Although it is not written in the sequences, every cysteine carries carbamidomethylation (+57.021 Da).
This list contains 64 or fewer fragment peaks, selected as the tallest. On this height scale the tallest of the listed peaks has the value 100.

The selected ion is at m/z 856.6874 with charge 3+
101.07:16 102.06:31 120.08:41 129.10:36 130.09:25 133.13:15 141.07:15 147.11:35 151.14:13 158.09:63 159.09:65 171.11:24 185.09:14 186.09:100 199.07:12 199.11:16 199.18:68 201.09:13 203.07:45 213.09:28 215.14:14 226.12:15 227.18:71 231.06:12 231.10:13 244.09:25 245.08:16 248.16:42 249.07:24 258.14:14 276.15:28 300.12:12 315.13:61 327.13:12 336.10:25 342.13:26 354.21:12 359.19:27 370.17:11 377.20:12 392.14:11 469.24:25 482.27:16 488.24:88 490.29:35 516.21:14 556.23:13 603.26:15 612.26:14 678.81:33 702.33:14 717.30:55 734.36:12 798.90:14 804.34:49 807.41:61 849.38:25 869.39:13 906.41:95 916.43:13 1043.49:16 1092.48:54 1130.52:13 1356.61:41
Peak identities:
186.09 → b2
906.41 → y8
159.09 → immonium W
158.09 → a2
1092.48 → y9
248.16 → y2
129.10 → y1-H2O
490.29 → y4
147.11 → y1
102.06 → immonium E
359.19 → y3-H2O
130.09 → y1-NH3
849.38 → y7
244.09 → DGA internal
101.07 → immonium Q
612.26 → b7-NH3
516.21 → b6
734.36 → y6
377.20 → y3
Candidate: NASDGALMDDNQNEWGDEDLETK with an M+1 precursor - leaning, 80% / other - doubtful, 20%
Observed mass: 2567.040 Da (M+1 peak)

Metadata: The sample was obtained from Homo sapiens. Recorded for this sample: material: T lymphocyte nuclei; extract: TiO2 phosphopeptide enrichment; silac mix: resting vs IL-2 stimulated 5 min. Digest: trypsin. Which fragmentation method? HCD.